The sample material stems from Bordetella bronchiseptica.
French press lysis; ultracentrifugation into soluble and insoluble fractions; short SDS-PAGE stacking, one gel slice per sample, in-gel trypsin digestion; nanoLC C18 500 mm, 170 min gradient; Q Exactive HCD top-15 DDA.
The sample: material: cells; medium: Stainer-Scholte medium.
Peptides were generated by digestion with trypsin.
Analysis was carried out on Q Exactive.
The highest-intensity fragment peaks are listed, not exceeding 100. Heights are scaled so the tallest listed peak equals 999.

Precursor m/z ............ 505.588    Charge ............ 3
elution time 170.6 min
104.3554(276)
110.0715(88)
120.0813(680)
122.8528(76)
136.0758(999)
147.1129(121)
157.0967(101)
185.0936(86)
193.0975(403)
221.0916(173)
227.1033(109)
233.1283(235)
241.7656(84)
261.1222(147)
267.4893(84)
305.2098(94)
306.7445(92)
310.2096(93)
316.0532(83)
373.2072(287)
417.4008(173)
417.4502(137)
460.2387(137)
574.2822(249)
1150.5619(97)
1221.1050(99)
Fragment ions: immonium Y 136.08; immonium F 120.08; a2 193.10; y3 373.21; y5 574.28; PY-CO internal 233.13; b2 221.09; PY internal 261.12; y4 460.24; y1 147.11; PE internal 227.10; SP-CO internal 157.10; SP internal 185.09
Peptide call: GYLSPYFINSPEK
Estimated confidence: fairly confident, 90%
PTMs: none; Theoretical neutral mass: 1513.7453 Da; Matched intensity: 72%; Backbone bonds with an ion: 5 of 12; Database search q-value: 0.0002; From protein: Chaperonin GroEL (groEL, Q7WNS4); Organism: Bordetella bronchiseptica; Observed mass: 1513.742 Da